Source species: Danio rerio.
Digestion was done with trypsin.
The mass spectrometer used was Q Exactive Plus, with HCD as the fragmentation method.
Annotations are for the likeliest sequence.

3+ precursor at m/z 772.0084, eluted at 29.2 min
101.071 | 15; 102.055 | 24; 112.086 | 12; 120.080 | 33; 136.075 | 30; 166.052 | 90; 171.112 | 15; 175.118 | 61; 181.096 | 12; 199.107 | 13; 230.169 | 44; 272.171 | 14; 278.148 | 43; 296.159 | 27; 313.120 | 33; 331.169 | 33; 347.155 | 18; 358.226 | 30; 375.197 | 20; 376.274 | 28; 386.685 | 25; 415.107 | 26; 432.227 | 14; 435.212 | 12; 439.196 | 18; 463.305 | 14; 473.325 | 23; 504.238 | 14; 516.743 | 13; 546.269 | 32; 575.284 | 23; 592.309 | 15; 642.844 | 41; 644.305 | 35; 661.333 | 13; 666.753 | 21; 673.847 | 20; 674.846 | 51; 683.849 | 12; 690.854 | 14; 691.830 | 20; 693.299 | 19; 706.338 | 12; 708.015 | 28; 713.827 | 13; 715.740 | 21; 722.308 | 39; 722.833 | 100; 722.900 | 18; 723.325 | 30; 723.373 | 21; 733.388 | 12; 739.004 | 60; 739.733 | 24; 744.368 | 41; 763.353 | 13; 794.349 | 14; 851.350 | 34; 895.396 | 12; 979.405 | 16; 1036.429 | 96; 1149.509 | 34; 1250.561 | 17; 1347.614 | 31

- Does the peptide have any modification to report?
  Yes. Reportable: a TMT 6/10/11-plex tag on the N-terminus and phosphorylation on S4.

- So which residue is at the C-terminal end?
  It is arginine (R).

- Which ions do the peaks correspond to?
  722.83: y13(2+)
1036.43: y9
175.12: y1
230.17: cleaved tag
278.15: int. PPT-18
722.31: y6
644.31: b4-98
851.35: y7
1149.51: y10
1347.61: y12
296.16: int. PPT
102.06: imm. E
575.28: b3
375.20: y3
1250.56: y11
979.41: y8
101.07: imm. Q
504.24: y4
713.83: y13-18(2+)
112.09: imm. R-17

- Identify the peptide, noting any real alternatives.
  (tmt)-TEDS(ph)QPPTLGQESMEAER (confidence 0.99)

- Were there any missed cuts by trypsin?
  No site was missed.